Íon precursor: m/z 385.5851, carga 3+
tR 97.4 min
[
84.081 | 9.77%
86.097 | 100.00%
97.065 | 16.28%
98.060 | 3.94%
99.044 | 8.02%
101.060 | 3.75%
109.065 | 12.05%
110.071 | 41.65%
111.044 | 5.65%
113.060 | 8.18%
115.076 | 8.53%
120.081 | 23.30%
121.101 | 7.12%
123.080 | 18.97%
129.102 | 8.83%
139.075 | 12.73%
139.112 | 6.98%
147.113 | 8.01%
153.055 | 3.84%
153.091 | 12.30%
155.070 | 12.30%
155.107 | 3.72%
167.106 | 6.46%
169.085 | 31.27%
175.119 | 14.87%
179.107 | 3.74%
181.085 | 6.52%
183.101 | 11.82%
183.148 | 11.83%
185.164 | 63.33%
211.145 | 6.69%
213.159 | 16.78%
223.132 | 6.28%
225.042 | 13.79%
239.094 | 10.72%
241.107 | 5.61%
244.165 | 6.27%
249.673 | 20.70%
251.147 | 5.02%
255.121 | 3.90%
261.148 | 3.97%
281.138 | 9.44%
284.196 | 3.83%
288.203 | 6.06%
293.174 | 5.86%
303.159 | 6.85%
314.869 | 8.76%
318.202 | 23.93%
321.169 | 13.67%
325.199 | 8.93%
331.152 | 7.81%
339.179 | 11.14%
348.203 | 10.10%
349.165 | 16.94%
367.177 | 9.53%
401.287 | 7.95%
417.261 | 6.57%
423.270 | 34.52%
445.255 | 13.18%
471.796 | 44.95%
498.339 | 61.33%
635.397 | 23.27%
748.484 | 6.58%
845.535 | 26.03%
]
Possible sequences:
1. LVPPLHPLLR (confident, 99%)
Mods: none; Theoretical neutral mass: 1153.7335 Da; Intensity explained: 57%; Protein's organism: Mus musculus; Measured neutral mass: 1153.733 Da; Stretches of unproven order: L1-V2
Matched peaks:
  175.119 y1
  288.203 y2
  401.287 y3
  498.339 y4
  249.673 y4++
  635.397 y5
  318.202 y5++
  748.484 y6
  845.535 y7
  423.270 y7++
  471.796 y8++
  314.869 y8+++
  213.159 b2
  185.164 a2
  183.148 PL-CO internal
  211.145 PL internal
  251.147 LH internal
  348.203 PLH internal
  445.255 PPLH internal
  86.097 imm(L/I)
  110.071 imm(H)

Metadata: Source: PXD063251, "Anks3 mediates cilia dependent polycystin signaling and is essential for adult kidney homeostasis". Source organism: Mus musculus. Cleavage enzyme: trypsin. The mass spectrometer used for acquisition was Q Exactive Plus.